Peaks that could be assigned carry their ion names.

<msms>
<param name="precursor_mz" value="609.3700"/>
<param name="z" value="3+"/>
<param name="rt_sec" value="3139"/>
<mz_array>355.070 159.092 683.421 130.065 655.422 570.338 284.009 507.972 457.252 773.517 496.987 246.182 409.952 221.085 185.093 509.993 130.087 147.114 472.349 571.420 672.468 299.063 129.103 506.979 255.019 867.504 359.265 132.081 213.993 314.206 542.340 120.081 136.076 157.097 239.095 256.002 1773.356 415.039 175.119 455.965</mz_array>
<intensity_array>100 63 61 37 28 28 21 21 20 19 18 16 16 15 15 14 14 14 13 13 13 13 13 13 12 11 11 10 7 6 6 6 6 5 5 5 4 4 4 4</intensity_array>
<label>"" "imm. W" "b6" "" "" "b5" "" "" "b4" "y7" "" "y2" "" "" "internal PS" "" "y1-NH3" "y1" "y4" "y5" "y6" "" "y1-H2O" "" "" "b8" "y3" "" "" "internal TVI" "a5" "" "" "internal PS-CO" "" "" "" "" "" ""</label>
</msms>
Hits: {"NSVRLIPSWTTVILVK": "99%"}
Theoretical neutral mass: 1825.0826 Da
Intensity explained: 48%
Bond coverage: 11 of 15
From protein: Calcium/calmodulin-dependent protein kinase kinase 1 (CAMKK1, Q8N5S9)
Order taken from the database: N1-R4, P7-S8

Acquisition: The analysed material came from Homo sapiens. The proteins had been digested by trypsin. MS2 fragmentation method: HCD.